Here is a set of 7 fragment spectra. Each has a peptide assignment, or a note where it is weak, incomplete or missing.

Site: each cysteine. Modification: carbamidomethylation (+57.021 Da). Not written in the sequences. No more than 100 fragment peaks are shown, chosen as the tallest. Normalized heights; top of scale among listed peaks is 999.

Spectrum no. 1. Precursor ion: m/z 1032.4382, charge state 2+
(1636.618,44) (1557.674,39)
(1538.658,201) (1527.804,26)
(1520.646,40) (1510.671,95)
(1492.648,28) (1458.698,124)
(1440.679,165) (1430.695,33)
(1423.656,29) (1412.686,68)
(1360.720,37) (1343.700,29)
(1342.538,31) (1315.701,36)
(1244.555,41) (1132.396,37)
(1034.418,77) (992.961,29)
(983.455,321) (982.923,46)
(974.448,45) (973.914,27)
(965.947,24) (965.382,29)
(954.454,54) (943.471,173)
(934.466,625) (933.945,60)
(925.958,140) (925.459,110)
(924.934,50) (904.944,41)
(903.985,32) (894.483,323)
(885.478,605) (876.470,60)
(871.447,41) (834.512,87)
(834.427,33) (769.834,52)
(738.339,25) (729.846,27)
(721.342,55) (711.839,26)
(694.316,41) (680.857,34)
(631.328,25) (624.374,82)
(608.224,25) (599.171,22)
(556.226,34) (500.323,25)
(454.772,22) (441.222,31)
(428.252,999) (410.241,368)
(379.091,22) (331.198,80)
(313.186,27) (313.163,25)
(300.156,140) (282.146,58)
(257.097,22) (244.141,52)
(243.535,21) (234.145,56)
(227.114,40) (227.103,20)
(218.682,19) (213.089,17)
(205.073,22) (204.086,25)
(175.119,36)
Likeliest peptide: SRS(ph)QS(ph)RSNS(ph)PLPVPPSK (toss-up); or SRS(ph)QSRS(ph)NS(ph)PLPVPPSK (long shot); or S(ph)RSQS(ph)RSNS(ph)PLPVPPSK (long shot)
Labelled peaks, assuming the first:
  234.145 y_2
  331.198 y_3
  428.252 y_4
  624.374 y_6
  834.512 y_8
  244.141 b_2
  1636.618 b_13
  313.186 y_3-H2O
  410.241 y_4-H2O
  227.114 b_2-NH3
  313.163 b_3-H3PO4
  441.222 b_4-H3PO4
  608.224 b_5-H3PO4
  965.382 b_8-H3PO4
  1132.396 b_9-H3PO4
  1342.538 b_11-H3PO4
  1538.658 b_13-H3PO4
  769.834 b_13-H3PO4 2+
  983.455 parent-H3PO4 2+
  282.146 int. PPS

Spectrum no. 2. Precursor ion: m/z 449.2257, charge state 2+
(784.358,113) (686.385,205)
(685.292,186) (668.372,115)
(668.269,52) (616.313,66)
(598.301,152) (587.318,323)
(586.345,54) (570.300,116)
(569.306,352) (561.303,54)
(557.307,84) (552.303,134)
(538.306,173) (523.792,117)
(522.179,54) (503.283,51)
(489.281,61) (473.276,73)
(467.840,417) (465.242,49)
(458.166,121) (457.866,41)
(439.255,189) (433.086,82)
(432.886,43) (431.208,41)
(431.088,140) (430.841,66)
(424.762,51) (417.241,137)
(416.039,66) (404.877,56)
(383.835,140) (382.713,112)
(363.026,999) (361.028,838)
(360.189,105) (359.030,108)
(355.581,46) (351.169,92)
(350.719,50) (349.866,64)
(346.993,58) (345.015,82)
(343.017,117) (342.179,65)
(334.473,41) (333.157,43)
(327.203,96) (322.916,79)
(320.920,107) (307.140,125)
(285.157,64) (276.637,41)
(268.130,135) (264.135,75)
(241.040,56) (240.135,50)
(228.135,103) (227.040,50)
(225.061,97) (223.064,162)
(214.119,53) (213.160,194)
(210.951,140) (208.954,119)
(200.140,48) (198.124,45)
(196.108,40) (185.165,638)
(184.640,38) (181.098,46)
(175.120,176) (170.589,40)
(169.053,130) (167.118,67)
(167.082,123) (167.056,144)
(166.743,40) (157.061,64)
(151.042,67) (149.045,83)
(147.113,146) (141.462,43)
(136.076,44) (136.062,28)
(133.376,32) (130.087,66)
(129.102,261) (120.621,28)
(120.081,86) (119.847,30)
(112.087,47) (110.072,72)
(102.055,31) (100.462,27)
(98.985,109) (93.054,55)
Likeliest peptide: IVNLGSS(ph)K (toss-up); or IVNLGS(ph)SK (long shot)
Labelled peaks, assuming the first:
  147.113 y_1
  458.166 y_4
  685.292 y_6
  784.358 y_7
  213.160 b_2
  327.203 b_3
  129.102 y_1-H2O
  130.087 y_1-NH3
  360.189 y_4-H3PO4
  473.276 y_5-H3PO4
  587.318 y_6-H3PO4
  668.269 y_6-NH3
  686.385 y_7-H3PO4
  185.165 a_2

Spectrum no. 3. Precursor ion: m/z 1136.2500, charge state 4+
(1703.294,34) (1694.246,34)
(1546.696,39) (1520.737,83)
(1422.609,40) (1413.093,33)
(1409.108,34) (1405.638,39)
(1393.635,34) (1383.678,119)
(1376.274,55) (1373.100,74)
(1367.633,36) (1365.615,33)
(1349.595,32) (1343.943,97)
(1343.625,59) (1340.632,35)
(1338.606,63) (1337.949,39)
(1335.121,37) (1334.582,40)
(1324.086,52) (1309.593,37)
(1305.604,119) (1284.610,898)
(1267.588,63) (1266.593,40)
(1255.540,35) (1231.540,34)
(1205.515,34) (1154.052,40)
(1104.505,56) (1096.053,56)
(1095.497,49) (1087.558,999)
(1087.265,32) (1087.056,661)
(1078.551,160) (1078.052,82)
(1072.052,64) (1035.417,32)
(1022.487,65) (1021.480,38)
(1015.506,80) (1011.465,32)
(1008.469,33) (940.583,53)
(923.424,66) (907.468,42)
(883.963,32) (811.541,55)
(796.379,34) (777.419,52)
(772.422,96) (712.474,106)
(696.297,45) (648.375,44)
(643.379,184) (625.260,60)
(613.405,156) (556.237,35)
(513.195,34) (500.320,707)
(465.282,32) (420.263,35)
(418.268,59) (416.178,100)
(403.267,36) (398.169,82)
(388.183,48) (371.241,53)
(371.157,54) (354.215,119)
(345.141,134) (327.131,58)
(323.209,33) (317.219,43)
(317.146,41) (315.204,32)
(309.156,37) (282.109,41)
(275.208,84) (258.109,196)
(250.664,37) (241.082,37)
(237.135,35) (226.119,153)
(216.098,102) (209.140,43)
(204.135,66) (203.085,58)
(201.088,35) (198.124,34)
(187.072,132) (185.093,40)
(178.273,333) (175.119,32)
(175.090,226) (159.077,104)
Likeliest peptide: none found

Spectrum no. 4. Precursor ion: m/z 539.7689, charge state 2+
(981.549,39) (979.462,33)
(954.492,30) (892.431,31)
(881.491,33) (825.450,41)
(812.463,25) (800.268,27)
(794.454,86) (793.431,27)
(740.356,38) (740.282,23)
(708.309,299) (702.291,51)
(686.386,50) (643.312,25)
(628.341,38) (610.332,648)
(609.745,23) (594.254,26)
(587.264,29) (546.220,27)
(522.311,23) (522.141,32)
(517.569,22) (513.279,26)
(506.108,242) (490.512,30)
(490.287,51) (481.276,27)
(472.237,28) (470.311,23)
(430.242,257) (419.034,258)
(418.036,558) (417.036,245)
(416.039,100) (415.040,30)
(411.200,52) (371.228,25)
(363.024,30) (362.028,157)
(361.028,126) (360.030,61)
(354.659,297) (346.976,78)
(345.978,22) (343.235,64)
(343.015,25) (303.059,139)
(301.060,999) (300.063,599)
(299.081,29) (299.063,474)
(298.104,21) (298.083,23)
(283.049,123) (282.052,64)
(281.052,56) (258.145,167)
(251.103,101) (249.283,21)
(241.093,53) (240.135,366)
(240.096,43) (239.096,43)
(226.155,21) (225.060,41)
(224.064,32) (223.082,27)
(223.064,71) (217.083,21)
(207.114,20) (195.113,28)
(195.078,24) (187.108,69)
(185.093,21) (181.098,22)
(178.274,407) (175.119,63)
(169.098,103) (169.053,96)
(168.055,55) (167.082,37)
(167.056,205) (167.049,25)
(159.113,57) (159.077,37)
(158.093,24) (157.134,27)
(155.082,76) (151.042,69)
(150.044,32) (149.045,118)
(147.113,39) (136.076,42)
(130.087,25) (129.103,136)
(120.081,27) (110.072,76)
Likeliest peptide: VSALPT(ph)PASR (near certain)
Calculated mass: 1077.5220 Da; Explained intensity: 27%
Labelled peaks:
  175.119 y_1
  430.242 y_4
  708.309 y_6
  354.659 y_6 2+
  411.200 y_7 2+
  892.431 y_8
  979.462 y_9
  187.108 b_2
  258.145 b_3
  371.228 b_4
  158.093 y_1-NH3
  513.279 y_5-H3PO4
  610.332 y_6-H3PO4
  794.454 y_8-H3PO4
  881.491 y_9-H3PO4
  169.098 b_2-H2O
  240.135 b_3-H2O
  159.113 a_2
  343.235 a_4

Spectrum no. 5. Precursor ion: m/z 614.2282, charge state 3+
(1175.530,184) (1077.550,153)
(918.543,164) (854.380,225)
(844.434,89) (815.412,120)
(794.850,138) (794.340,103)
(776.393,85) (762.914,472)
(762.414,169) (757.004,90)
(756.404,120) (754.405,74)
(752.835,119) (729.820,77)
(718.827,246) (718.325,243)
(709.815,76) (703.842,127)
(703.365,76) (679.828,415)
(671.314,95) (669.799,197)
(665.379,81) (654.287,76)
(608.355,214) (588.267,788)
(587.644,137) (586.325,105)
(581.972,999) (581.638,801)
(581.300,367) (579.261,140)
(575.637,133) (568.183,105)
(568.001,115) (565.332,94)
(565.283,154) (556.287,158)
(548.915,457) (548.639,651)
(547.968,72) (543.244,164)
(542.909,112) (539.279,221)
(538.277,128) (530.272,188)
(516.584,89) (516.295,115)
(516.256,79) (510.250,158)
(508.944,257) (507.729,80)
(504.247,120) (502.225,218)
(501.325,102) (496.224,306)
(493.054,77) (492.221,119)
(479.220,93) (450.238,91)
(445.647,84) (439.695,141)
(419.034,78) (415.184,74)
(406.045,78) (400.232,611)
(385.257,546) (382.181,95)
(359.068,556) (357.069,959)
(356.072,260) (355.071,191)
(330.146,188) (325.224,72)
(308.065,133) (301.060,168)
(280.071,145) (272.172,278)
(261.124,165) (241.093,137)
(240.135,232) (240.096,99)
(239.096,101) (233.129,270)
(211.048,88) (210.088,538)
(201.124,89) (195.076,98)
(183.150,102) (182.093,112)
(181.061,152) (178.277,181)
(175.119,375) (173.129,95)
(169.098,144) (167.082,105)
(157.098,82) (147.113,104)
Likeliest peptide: S(ph)AS(ph)PYPSHSLSS(ph)PQR (likely); or S(ph)AS(ph)PYPSHSLS(ph)SPQR (long shot)
Labelled peaks, assuming the first:
  175.119 y_1
  400.232 y_3
  854.380 y_7
  496.224 y_8 2+
  1175.530 y_10
  588.267 y_10 2+
  669.799 y_11 2+
  718.325 y_12 2+
  479.220 y_12 3+
  406.045 b_3
  556.287 y_5-H3PO4
  756.404 y_7-H3PO4
  1077.550 y_10-H3PO4
  539.279 y_10-H3PO4 2+
  579.261 y_10-H2O 2+
  709.815 y_12-NH3 2+
  752.835 y_13-H3PO4 2+
  308.065 b_3-H3PO4
  568.183 b_5-H3PO4
  211.048 a_2
  718.827 y_12 2+ 13C

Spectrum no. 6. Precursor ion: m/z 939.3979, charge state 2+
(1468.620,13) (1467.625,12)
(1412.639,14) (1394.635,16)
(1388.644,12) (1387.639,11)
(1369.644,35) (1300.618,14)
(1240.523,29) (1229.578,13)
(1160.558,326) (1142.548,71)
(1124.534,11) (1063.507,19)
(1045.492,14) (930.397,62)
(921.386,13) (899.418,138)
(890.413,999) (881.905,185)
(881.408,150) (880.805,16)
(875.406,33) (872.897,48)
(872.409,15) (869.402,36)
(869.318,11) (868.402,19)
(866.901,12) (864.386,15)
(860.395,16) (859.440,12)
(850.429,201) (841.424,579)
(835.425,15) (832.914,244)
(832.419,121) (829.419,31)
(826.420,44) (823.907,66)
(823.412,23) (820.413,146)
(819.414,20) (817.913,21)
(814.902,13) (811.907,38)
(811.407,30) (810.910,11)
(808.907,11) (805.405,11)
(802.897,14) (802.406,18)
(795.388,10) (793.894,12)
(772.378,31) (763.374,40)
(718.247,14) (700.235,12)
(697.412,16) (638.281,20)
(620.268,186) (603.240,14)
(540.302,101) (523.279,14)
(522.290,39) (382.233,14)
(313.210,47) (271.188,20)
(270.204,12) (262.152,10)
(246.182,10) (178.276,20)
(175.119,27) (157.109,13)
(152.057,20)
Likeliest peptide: RRS(ph)AS(ph)PPPATSSSSSSR (very likely)
Calculated mass: 1876.7830 Da; Explained intensity: 40%
Labelled peaks:
  175.119 y_1
  262.152 y_2
  869.402 y_9
  1063.507 y_11
  1160.558 y_12
  313.210 b_2
  718.247 b_5
  157.109 y_1-H2O
  1045.492 y_11-H2O
  1142.548 y_12-H2O
  1229.578 y_13-H3PO4
  1300.618 y_14-H3PO4
  1467.625 y_15-H3PO4
  382.233 b_3-H3PO4
  620.268 b_5-H3PO4
  700.235 b_5-H2O
  890.413 parent-H3PO4 2+
  930.397 parent-H2O 2+
  1468.620 y_15-H3PO4 13C

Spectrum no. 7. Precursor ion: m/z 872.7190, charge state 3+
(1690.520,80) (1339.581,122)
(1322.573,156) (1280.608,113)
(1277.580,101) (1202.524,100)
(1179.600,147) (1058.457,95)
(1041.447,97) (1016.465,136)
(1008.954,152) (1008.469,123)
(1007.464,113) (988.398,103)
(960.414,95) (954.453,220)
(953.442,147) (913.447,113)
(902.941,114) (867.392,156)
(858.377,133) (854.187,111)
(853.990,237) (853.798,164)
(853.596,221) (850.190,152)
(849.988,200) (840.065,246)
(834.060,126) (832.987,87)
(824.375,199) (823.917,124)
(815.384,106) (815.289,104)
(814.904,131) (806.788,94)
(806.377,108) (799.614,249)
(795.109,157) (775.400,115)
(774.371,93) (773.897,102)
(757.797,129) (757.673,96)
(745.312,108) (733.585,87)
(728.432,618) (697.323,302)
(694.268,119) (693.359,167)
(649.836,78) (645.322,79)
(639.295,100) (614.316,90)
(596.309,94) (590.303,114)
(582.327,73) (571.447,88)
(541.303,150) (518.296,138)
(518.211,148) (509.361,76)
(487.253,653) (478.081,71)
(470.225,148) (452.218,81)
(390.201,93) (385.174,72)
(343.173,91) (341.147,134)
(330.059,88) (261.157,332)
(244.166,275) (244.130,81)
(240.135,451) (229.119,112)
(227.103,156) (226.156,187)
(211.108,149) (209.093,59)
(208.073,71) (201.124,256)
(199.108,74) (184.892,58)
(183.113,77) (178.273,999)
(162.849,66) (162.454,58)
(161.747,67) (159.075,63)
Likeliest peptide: EVEKQEDTENHPKT(ph)PESAPENK (near certain)
Calculated mass: 2615.1388 Da; Explained intensity: 28%
Labelled peaks:
  261.157 y_2
  390.201 y_3
  487.253 y_4
  244.130 y_4 2+
  645.322 y_6
  774.371 y_7
  1277.580 y_11
  639.295 y_11 2+
  229.119 b_2
  614.316 b_5
  1202.524 b_10
  1339.581 b_11
  470.225 y_4-NH3
  954.453 y_9-H3PO4
  518.211 y_9-NH3 2+
  1179.600 y_11-H3PO4
  590.303 y_11-H3PO4 2+
  211.108 b_2-H2O
  596.309 b_5-H2O
  1016.465 b_18-H3PO4 2+
  201.124 a_2
  840.065 parent-H3PO4 3+
  341.147 int. PEN
  385.174 int. PESA

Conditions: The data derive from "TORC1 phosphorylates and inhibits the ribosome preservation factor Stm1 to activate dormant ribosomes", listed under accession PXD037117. Species listed for the study: Saccharomyces cerevisiae and Homo sapiens. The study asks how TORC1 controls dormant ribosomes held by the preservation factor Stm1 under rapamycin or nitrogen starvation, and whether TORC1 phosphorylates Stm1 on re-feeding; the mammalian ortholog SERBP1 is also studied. MS instrument: Orbitrap Fusion Lumos.